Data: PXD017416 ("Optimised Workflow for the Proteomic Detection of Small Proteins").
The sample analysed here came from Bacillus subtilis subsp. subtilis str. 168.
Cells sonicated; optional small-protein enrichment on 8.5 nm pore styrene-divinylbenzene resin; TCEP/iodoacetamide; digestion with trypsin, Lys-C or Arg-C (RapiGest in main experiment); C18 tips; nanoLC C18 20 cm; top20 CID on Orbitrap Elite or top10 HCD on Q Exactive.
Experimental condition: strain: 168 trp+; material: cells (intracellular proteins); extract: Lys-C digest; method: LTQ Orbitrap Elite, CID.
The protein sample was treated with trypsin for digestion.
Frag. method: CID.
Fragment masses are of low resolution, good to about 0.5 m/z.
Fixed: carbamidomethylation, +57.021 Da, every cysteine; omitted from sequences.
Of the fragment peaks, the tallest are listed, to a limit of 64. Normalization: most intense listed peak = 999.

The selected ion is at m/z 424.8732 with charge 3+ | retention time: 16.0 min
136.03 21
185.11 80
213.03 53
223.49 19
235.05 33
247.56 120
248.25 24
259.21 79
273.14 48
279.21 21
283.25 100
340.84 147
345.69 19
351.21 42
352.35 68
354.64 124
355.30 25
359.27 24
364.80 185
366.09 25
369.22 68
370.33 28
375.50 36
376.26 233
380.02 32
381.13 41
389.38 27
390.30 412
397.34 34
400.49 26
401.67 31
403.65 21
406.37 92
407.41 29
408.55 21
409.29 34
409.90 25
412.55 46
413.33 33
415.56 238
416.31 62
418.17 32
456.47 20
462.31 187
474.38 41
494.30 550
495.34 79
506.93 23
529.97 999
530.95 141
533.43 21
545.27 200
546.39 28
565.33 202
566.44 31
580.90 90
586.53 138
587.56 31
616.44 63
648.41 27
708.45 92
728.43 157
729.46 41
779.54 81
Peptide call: ARDMAYAPYSK, almost certain
PTMs: none | Monoisotopic mass: 1271.5969 Da | Explained intensity: 40% | Observed mass: 1271.598 Da | Residues whose order the peaks leave open: A1-M4, Y9-K11
Identified fragments:
136.03: imm(Y)
273.14: b5++
283.25: y5++
354.64: b6++
364.80: y6++
390.30: b7++
397.34: y3+
474.38: b4+
494.30: y4+
495.34: y4+ iso1
545.27: b5+
546.39: b5+ iso1
565.33: y5+
566.44: y5+ iso1
708.45: b6+
728.43: y6+
729.46: y6+ iso1
779.54: b7+